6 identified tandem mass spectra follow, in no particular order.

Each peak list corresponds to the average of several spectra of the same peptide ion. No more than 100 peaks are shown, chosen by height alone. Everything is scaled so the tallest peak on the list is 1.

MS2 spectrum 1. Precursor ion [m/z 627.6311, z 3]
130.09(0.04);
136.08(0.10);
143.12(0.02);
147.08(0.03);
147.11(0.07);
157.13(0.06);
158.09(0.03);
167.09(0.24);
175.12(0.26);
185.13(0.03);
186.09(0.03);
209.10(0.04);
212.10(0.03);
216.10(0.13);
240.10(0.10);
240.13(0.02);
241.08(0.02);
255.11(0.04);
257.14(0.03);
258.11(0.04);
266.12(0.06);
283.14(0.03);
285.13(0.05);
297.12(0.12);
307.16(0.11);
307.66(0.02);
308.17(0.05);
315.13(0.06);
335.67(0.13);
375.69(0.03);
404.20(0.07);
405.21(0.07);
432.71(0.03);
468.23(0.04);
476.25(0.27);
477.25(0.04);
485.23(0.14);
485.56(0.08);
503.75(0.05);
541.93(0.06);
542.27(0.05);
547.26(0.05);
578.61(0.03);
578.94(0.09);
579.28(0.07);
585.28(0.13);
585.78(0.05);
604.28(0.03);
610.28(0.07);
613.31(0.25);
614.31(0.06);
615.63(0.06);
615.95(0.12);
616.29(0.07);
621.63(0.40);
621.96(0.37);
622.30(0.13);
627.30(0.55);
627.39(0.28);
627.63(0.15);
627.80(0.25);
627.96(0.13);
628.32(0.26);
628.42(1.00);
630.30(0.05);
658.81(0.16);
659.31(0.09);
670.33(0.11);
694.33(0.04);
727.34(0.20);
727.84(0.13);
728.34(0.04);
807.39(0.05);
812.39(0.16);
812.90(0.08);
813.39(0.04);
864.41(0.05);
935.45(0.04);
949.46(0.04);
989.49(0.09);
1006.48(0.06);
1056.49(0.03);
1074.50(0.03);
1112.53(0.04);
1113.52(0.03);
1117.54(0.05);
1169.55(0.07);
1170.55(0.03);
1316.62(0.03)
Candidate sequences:
- EQGLHFYAAGHHATERG | 0.99
Residues the ladder does not order: E1-Q2, H12-G17
Peak assignments: 670.33: y6 | 335.67: y6 2+ | 807.39: y7 | 404.20: y7 2+ | 864.41: y8 | 432.71: y8 2+ | 935.45: y9 | 468.23: y9 2+ | 1006.48: y10 | 503.75: y10 2+ | 1169.55: y11 | 585.28: y11 2+ | 1316.62: y12 | 658.81: y12 2+ | 727.34: y13 2+ | 812.39: y15 2+ | 541.93: y15 3+ | 258.11: b2 | 315.13: b3 | 283.14: b5 2+ | 1074.50: b10 | 240.10: b2-H2O | 241.08: b2-NH3 | 297.12: b3-H2O | 547.26: b5-H2O | 694.33: b6-H2O | 1056.49: b10-H2O | 621.63: prec-H2O 3+ | 627.63: prec 3+ | 158.09: int QG-CO | 186.09: int QG | 209.10: int HA | 257.14: int HF-CO | 266.12: int AGH | 285.13: int HF | 308.17: int GLH | 136.08: immonium Y | 542.27: y15 3+ isotope | 585.78: y11 2+ isotope | 621.96: prec-H2O 3+ isotope | 622.30: prec-H2O 3+ 2nd isotope | 627.96: prec 3+ isotope | 659.31: y12 2+ isotope | 727.84: y13 2+ isotope | 728.34: y13 2+ 2nd isotope | 812.90: y15 2+ isotope | 813.39: y15 2+ 2nd isotope | 1170.55: y11 isotope

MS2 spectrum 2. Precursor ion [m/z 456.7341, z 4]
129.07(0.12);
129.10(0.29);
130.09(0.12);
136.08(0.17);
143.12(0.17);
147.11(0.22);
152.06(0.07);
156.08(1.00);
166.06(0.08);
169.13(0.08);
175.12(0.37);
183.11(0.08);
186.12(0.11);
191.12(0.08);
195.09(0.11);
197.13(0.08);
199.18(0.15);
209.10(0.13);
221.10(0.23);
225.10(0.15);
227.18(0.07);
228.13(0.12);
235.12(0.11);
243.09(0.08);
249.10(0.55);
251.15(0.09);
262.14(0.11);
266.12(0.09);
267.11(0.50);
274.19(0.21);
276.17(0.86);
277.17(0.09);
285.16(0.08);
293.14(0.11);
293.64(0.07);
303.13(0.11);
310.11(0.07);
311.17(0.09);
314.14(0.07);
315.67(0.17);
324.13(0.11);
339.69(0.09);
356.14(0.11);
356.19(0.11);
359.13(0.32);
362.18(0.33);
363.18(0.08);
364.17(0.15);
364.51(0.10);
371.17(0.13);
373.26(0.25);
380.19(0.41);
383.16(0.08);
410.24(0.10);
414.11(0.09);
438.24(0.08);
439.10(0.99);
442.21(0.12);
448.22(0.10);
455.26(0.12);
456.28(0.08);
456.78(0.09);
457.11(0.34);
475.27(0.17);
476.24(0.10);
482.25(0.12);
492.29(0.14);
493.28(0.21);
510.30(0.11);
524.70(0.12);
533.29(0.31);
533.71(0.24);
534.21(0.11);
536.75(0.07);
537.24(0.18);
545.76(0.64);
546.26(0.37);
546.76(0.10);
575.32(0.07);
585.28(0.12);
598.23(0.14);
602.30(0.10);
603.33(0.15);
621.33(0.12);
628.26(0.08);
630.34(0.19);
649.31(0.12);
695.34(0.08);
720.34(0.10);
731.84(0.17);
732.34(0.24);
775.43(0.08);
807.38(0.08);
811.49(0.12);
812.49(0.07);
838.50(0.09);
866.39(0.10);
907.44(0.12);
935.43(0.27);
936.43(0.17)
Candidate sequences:
- EHLLQLPEREHASQH | 0.99
Residues the ladder does not order: E1-H2, P7-H11, S13-Q14
Peak assignments: 156.08: y1 | 371.17: y3 | 442.21: y4 | 545.76: y9 2+ | 364.17: y9 3+ | 602.30: y10 2+ | 482.25: y12 3+ | 267.11: b2 | 380.19: b3 | 493.28: b4 | 621.33: b5 | 311.17: b5 2+ | 266.12: y2-H2O | 536.75: y9-H2O 2+ | 537.24: y9-NH3 2+ | 249.10: b2-H2O | 362.18: b3-H2O | 475.27: b4-H2O | 603.33: b5-H2O | 492.29: int HLLQ | 649.31: int PEREH | 720.34: int PEREHA | 363.18: b3-H2O isotope | 364.51: y9 3+ isotope | 546.26: y9 2+ isotope | 546.76: y9 2+ 2nd isotope

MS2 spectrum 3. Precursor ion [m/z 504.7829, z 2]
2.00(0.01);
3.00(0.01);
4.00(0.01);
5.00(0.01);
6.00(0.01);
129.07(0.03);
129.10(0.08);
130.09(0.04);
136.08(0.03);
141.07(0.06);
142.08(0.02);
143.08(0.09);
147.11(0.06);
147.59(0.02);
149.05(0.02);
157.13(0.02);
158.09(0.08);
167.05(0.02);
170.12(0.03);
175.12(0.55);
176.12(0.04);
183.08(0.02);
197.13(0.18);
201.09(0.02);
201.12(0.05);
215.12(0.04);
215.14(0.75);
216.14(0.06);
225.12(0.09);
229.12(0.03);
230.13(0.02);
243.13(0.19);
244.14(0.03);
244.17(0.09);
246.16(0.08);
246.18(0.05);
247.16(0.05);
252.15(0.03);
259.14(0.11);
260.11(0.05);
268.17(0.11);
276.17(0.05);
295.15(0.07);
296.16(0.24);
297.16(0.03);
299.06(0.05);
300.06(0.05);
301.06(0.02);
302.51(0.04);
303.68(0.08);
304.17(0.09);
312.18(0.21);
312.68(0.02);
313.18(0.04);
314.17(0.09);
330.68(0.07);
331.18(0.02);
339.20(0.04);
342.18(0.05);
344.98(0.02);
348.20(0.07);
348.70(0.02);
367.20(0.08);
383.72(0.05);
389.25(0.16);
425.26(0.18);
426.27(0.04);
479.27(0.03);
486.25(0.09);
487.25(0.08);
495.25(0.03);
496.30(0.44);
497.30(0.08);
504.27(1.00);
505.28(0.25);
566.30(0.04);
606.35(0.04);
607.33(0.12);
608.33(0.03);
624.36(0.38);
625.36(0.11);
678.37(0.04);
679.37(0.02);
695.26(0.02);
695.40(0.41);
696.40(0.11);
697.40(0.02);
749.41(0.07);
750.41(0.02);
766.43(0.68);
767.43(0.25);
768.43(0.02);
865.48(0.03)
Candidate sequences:
- ELAAQAIHR | 0.99
Residues the ladder does not order: E1-L2
Peak assignments: 175.12: y1 | 312.18: y2 | 425.26: y3 | 496.30: y4 | 624.36: y5 | 695.40: y6 | 348.20: y6 2+ | 766.43: y7 | 383.72: y7 2+ | 243.13: b2 | 314.17: b3 | 158.09: y1-NH3 | 295.15: y2-NH3 | 479.27: y4-NH3 | 607.33: y5-NH3 | 304.17: y5-NH3 2+ | 678.37: y6-NH3 | 749.41: y7-NH3 | 225.12: b2-H2O | 296.16: b3-H2O | 367.20: b4-H2O | 495.25: b5-H2O | 566.30: b6-H2O | 215.14: a2 | 143.08: int AA | 313.18: int QAI | 342.18: int AAQA | 176.12: y1 isotope | 216.14: a2 isotope | 244.14: b2 isotope | 297.16: b3-H2O isotope | 348.70: y6 2+ isotope | 426.27: y3 isotope | 497.30: y4 isotope | 608.33: y5-NH3 isotope | 625.36: y5 isotope | 679.37: y6-NH3 isotope | 696.40: y6 isotope | 697.40: y6 2nd isotope | 750.41: y7-NH3 isotope | 767.43: y7 isotope | 768.43: y7 2nd isotope

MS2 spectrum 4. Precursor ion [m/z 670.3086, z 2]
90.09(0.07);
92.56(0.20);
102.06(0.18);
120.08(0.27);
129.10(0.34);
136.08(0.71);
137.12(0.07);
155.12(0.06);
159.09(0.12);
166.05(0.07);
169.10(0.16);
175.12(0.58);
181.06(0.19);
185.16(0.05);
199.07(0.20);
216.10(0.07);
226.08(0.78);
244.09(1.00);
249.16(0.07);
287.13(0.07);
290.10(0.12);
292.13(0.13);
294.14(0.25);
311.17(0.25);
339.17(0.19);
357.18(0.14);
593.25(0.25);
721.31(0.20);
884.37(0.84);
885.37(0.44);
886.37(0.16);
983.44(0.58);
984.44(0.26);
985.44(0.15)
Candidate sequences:
- ENIVYQCWER | 0.99
Residues the ladder does not order: E1-N2, C7-E9
Peak assignments: 175.12: y1 | 593.25: y4 | 721.31: y5 | 884.37: y6 | 983.44: y7 | 244.09: b2 | 357.18: b3 | 287.13: y2-NH3 | 226.08: b2-H2O | 339.17: b3-H2O | 102.06: a1 | 216.10: a2 | 290.10: int CW | 292.13: int YQ | 136.08: immonium Y | 159.09: immonium W | 885.37: y6 isotope | 886.37: y6 2nd isotope | 984.44: y7 isotope | 985.44: y7 2nd isotope

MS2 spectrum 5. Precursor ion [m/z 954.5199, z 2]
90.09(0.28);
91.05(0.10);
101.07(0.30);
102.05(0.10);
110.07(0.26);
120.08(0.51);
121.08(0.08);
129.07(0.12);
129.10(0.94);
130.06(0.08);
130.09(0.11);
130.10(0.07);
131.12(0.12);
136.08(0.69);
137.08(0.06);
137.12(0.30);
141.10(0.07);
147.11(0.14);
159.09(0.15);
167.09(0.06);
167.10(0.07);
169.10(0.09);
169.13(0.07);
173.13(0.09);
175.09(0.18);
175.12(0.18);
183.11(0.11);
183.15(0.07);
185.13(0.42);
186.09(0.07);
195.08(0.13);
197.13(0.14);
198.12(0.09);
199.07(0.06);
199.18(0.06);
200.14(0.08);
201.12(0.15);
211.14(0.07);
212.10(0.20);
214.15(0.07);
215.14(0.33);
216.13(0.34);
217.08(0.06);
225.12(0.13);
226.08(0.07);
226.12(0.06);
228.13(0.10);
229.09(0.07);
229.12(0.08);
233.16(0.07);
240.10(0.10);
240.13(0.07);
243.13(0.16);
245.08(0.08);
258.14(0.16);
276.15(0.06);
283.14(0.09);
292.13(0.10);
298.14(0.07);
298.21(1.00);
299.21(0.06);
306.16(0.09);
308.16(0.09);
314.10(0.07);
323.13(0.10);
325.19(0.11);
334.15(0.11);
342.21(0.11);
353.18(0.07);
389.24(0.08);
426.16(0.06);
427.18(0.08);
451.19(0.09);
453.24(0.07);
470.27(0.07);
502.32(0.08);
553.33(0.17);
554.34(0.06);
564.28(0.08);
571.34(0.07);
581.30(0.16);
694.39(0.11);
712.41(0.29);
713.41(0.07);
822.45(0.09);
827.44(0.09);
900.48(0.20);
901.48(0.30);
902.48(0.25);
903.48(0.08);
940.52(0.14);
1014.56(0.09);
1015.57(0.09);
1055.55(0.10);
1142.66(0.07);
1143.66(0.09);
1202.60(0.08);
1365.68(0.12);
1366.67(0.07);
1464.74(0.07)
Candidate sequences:
- ELSKLQLTDSYQLLEK | 0.90
Residues the ladder does not order: E1-L2, S3-L5, Q6-Q12
Peak assignments: 147.11: y1 | 276.15: y2 | 389.24: y3 | 502.32: y4 | 243.13: b2 | 571.34: b5 | 129.10: y1-H2O | 130.09: y1-NH3 | 258.14: y2-H2O | 225.12: b2-H2O | 553.33: b5-H2O | 102.05: a1 | 215.14: a2 | 101.07: immonium Q | 136.08: immonium Y | 130.10: y1-H2O isotope | 137.08: immonium Y isotope | 554.34: b5-H2O isotope

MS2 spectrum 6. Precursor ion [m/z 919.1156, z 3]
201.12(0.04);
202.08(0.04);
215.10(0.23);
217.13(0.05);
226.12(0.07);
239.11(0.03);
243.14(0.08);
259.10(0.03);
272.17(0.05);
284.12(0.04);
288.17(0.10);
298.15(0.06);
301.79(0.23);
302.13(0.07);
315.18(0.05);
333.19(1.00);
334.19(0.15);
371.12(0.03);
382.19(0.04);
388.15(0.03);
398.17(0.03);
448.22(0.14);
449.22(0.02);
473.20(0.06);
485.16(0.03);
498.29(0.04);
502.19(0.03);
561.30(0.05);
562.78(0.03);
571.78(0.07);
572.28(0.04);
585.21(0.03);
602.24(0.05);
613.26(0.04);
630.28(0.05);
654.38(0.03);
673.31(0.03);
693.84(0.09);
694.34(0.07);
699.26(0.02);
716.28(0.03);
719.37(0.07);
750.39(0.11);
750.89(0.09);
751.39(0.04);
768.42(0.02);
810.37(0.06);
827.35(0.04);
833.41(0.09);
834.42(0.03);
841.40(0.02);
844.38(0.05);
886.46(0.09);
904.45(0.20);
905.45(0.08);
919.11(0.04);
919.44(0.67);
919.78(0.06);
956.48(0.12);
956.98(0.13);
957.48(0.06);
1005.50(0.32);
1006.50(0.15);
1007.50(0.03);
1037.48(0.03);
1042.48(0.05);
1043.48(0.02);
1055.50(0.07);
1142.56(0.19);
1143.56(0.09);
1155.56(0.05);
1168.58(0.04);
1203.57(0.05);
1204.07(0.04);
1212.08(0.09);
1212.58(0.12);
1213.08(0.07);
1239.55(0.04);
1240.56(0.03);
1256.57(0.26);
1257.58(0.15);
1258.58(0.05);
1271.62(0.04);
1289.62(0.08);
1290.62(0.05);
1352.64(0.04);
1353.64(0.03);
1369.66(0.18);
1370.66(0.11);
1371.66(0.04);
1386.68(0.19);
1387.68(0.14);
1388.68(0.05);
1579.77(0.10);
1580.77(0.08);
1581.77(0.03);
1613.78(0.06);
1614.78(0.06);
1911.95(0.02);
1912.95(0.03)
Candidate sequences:
- DVSNGENKPLSDLPFHTANGTLDWK | 0.99
Residues the ladder does not order: D1-V2, N4-G5, P9-D12, G20-T21, W24-K25
Peak assignments: 333.19: y2 | 448.22: y3 | 561.30: y4 | 719.37: y6 | 833.41: y7 | 904.45: y8 | 1005.50: y9 | 1142.56: y10 | 571.78: y10 2+ | 1289.62: y11 | 1386.68: y12 | 693.84: y12 2+ | 750.39: y13 2+ | 1911.95: y17 | 956.48: y17 2+ | 215.10: b2 | 302.13: b3 | 473.20: b5 | 602.24: b6 | 716.28: b7 | 844.38: b8 | 1256.57: b12 | 1369.66: b13 | 1613.78: b15 | 1212.08: b23 2+ | 315.18: y2-H2O | 1271.62: y11-H2O | 284.12: b3-H2O | 398.17: b4-H2O | 585.21: b6-NH3 | 699.26: b7-NH3 | 827.35: b8-NH3 | 1037.48: b10-NH3 | 1239.55: b12-NH3 | 1352.64: b13-NH3 | 1203.57: b23-NH3 2+ | 919.11: prec 3+ | 201.12: int LS | 202.08: int SN | 239.11: int HT | 243.14: int NK | 259.10: int SNG | 382.19: int PFH | 388.15: int SNGE | 334.19: y2 isotope | 449.22: y3 isotope | 572.28: y10 2+ isotope | 694.34: y12 2+ isotope | 750.89: y13 2+ isotope | 751.39: y13 2+ 2nd isotope | 834.42: y7 isotope | 905.45: y8 isotope | 956.98: y17 2+ isotope | 957.48: y17 2+ 2nd isotope | 1006.50: y9 isotope | 1007.50: y9 2nd isotope | 1143.56: y10 isotope | 1204.07: b23-NH3 2+ isotope | 1212.58: b23 2+ isotope | 1213.08: b23 2+ 2nd isotope | 1240.56: b12-NH3 isotope | 1257.58: b12 isotope | 1258.58: b12 2nd isotope | 1290.62: y11 isotope | 1353.64: b13-NH3 isotope | 1370.66: b13 isotope | 1371.66: b13 2nd isotope | 1387.68: y12 isotope | 1388.68: y12 2nd isotope | 1614.78: b15 isotope | 1912.95: y17 isotope

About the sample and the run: Origin (species): Escherichia coli. Fragmentation type: HCD.